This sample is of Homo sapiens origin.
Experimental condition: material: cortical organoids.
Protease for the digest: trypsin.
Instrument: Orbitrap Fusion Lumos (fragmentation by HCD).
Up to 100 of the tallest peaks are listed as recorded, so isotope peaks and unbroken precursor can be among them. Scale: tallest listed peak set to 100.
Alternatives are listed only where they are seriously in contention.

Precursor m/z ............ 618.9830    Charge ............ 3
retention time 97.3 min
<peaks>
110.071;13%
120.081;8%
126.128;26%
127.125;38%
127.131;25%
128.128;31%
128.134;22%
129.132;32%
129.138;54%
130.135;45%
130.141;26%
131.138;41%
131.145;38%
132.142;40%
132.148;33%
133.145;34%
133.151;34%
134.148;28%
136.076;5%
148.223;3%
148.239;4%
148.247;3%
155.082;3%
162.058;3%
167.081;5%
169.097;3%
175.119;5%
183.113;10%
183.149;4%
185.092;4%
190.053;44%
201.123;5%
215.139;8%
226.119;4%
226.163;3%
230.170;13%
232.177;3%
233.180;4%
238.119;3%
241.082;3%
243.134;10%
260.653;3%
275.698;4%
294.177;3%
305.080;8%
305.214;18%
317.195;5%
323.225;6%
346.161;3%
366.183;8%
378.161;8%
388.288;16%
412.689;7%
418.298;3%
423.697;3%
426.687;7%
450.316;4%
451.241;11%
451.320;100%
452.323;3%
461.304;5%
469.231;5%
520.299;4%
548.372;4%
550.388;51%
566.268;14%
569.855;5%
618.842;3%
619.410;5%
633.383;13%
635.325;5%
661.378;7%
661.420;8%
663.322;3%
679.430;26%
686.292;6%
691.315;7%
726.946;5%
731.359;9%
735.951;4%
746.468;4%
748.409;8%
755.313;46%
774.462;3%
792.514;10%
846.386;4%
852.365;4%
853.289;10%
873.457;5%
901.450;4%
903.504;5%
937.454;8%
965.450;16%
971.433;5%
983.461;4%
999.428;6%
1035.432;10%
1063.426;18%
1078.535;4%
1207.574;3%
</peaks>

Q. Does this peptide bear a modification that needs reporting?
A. Yes. The peptide carries the following: acetylation on the N-terminus, oxidation on M1, phosphorylation on S6 and a TMTpro tag on K12.

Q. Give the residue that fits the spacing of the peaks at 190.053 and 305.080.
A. The gap amounts to 115.027; the matching residue is aspartate (D) at residue mass 115.027.

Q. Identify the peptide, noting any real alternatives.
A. [Acetyl]-M[Oxidation]DPQRS[Phospho]PLLEVK[TMTpro] (prob. 0.99)

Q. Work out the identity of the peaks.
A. reporter ion 126.128, reporter ion 127.125, reporter ion 127.131, reporter ion 128.128, reporter ion 128.134, reporter ion 129.132, reporter ion 129.138, reporter ion 130.135, reporter ion 130.141, reporter ion 131.138, reporter ion 131.145, reporter ion 132.142, reporter ion 132.148, reporter ion 133.145, reporter ion 133.151, reporter ion 134.148, a1 162.058, b1 190.053, internal LE-CO 215.139, internal PQ 226.119, y1++ 226.163, b2-CH4SO 241.082, internal LE 243.134, y2++ 275.698, b2 305.080, whole tag 305.214, b6-H3PO4++ 378.161, b7-H3PO4++ 426.687, y1 451.320, y1 13C 452.323, y2 550.388, y3-H2O 661.420, y3 679.430, b5 686.292, y10-H3PO4++ 726.946, b6-H3PO4 755.313, y4 792.514, b7-H3PO4 852.365, b6 853.289, b8-H3PO4 965.450, b8-CH4SO 999.428, a8 1035.432, b8 1063.426, b9-H3PO4 1078.535, b10-H3PO4 1207.574

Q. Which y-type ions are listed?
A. y1, y2, y3 and y4.